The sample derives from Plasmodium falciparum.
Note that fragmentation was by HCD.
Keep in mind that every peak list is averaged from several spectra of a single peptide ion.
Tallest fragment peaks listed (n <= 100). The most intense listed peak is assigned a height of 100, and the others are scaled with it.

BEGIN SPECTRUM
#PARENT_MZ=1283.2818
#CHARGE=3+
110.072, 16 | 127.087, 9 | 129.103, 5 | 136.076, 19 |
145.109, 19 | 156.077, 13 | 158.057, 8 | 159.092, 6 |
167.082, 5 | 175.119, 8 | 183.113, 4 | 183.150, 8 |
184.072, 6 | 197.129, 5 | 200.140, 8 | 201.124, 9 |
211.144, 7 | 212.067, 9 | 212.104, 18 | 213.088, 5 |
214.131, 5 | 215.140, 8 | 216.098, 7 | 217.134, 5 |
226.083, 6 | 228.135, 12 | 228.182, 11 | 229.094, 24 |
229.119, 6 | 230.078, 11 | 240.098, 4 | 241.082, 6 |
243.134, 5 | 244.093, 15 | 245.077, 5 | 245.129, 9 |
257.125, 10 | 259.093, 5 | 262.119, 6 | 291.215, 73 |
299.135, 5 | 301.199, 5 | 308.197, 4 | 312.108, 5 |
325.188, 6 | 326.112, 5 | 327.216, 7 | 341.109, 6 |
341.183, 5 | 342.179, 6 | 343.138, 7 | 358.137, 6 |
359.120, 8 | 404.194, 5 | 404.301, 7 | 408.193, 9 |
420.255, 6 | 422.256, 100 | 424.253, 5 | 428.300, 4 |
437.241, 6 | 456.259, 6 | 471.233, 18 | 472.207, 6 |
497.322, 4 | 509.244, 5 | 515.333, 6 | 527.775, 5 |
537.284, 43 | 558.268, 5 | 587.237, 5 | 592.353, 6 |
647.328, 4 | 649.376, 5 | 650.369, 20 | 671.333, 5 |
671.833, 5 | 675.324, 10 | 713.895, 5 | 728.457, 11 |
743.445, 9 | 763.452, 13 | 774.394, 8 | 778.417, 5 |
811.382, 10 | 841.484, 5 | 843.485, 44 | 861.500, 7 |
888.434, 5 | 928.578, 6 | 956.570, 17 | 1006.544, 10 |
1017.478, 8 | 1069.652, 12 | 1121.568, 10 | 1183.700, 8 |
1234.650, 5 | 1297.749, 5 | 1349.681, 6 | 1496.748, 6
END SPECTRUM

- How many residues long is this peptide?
  It contains 28 residues.

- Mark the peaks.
  145.11: cleaved tag
200.14: internal-LN-CO
201.12: internal-DI-CO
215.14: internal-IE-CO
216.10: internal-NE-CO
226.08: internal-NE-H2O
228.14: internal-LN
229.09: internal-NN
229.12: internal-DI
230.08: internal-DN
241.08: internal-EE-H2O
243.13: internal-IE
244.09: internal-NE
259.09: internal-EE
291.22: y1
312.11: b1
327.22: b2-H3PO4
341.11: internal-DNE-H2O
342.18: internal-LNN
343.14: internal-NNN
358.14: internal-NNE
359.12: internal-DNE
422.26: y2
456.26: b3-H3PO4
471.23: b5++
472.21: internal-IDNE
497.32: internal-IEK[iTRAQ4plex]-H2O
515.33: internal-IEK[iTRAQ4plex]
527.78: b6++
537.28: y3
592.35: b8-H3PO4++
649.38: b9-H3PO4++
650.37: y4
713.90: b10-H3PO4++
728.46: b4-H3PO4
763.45: y5
778.42: b11-H3PO4++
843.49: b5-H3PO4
956.57: b6-H3PO4
1006.54: y7
1069.65: b7-H3PO4
1121.57: y8
1183.70: b8-H3PO4
1234.65: y9
1297.75: b9-H3PO4
1349.68: y10
1496.75: y11

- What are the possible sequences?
  1. [iTRAQ4plex]-S[Phospho]IEK[iTRAQ4plex]DILNNEEQDNNNIFDIDNELIDMK[iTRAQ4plex], very high

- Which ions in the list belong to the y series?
  y1, y2, y3, y4, y5, y7, y8, y9, y10 and y11.